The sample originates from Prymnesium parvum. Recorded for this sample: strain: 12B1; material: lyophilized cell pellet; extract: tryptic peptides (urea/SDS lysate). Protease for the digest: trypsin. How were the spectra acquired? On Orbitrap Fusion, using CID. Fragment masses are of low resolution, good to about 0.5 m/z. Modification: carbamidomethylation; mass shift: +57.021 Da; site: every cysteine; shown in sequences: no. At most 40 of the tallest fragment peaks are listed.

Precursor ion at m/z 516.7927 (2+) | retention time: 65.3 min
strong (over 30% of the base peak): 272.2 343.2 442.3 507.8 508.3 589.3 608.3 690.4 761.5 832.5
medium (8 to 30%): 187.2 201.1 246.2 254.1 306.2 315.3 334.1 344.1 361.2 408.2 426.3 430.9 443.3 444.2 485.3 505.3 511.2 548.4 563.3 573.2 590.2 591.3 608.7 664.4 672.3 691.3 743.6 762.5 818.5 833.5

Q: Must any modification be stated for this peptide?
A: None to report.

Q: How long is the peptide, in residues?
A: It contains 10 residues.

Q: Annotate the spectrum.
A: 343.2: y3 or b4, 507.8: parent-H2O++, 690.4: y6, 272.2: y2 or b3, 442.3: y4, 589.3: y5, 761.5: y7, 832.5: y8, 591.3: b6, 444.2: b5, 426.3: b5-H2O, 691.3: y6 isotope, 254.1: b3-H2O, 672.3: b7-H2O or y6-H2O, 833.5: y8 isotope, 762.5: y7 isotope, 201.1: b2, 573.2: b6-H2O, 315.3: a4, 443.3: y4 isotope, 563.3: a6, 590.2: y5 isotope

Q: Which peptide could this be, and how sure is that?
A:
1. LSAATFVAPR, probability 99%

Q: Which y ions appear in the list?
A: y4, y5, y6, y7 and y8.

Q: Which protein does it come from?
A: Uncharacterized protein (AB1Y20_012737, A0AB34ILH2), residues 1062 to 1071.